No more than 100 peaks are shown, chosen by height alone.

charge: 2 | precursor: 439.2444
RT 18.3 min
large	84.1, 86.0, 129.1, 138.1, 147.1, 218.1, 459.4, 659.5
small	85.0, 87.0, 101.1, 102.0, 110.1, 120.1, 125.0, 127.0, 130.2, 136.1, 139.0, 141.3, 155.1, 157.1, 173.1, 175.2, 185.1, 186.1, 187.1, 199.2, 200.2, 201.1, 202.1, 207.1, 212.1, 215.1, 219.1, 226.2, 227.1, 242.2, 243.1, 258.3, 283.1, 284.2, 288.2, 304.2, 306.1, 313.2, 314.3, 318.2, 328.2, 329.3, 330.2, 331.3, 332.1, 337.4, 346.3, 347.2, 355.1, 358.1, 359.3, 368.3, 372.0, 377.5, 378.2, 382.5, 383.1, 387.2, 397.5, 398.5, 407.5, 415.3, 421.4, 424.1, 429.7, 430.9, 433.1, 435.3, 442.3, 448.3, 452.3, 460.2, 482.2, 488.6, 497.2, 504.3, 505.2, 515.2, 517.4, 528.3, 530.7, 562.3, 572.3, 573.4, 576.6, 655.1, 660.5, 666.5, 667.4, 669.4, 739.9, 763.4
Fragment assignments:
m/z 147.1: y1
m/z 218.1: y2
m/z 346.3: y3
m/z 459.4: y4
m/z 572.3: y5
m/z 659.5: y6
m/z 219.1: b2
m/z 306.1: b3
m/z 129.1: y1-H2O
m/z 442.3: y4-NH3
m/z 288.2: b3-H2O
m/z 504.3: a5
m/z 201.1: b2-H2O or y2-NH3
m/z 86.0: imm(L/I)
m/z 460.2: y4+i
First choice: AM(+15.99)SILQAK
Confidence in the match: very high, 99%
Close rivals: -
Modified residues: oxidation on M2 | Chemical formula: C37H68N10O12S | Calculated mass: 876.4739 Da | Precursor mass error: +0.4 ppm | Bond coverage: 6 of 7 | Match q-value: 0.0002 | From protein: Helicase associated domain (Ha2) protein (TGME49_318440, A0A125YMN8) | Precursor neutral mass: 876.474 Da | Order not shown by the fragments: A1-M2

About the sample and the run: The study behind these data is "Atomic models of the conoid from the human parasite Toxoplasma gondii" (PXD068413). Taxonomy: Toxoplasma gondii. Protease: trypsin. Instrument for these spectra: Orbitrap Eclipse. Fragment masses are of low resolution, good to about 0.5 m/z.